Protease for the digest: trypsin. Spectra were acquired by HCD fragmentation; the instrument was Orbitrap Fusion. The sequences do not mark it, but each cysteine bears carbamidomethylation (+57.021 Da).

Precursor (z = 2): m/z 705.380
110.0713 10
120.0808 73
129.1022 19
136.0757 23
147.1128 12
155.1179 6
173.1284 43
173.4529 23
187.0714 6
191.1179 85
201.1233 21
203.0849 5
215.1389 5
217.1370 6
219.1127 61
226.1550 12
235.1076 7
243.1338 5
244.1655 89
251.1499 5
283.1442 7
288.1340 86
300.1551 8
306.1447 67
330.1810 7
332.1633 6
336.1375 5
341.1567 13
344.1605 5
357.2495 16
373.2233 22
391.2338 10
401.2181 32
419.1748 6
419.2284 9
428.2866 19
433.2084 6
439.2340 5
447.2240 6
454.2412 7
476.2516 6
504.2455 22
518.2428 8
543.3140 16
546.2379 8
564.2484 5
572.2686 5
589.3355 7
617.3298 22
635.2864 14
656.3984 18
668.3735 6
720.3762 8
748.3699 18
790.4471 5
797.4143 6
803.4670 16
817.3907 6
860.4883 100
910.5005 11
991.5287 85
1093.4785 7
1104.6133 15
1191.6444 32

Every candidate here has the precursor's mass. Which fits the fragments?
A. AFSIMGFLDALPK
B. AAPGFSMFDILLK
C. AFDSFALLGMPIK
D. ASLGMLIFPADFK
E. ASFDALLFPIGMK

Candidate A.

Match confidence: very strong
Explained peaks: immonium F = 120.08; y1-H2O = 129.10; y1 = 147.11; int SI-CO = 173.13; int DA = 187.07; a2 = 191.12; int SI = 201.12; b2 = 219.11; y2-H2O = 226.16; int FS = 235.11; y2 = 244.17; b3-H2O = 288.13; int LDA = 300.16; b3 = 306.14; int SIM = 332.16; int MGF = 336.14; y3 = 357.25; a4 = 391.23; b4-H2O = 401.22; b4 = 419.23; y4 = 428.29; int GFLD = 433.21; int FLDA = 447.22; y5 = 543.31; y6 = 656.40; y7 = 803.47; y8 = 860.49; y9 = 991.53; y10 = 1104.61; y11 = 1191.64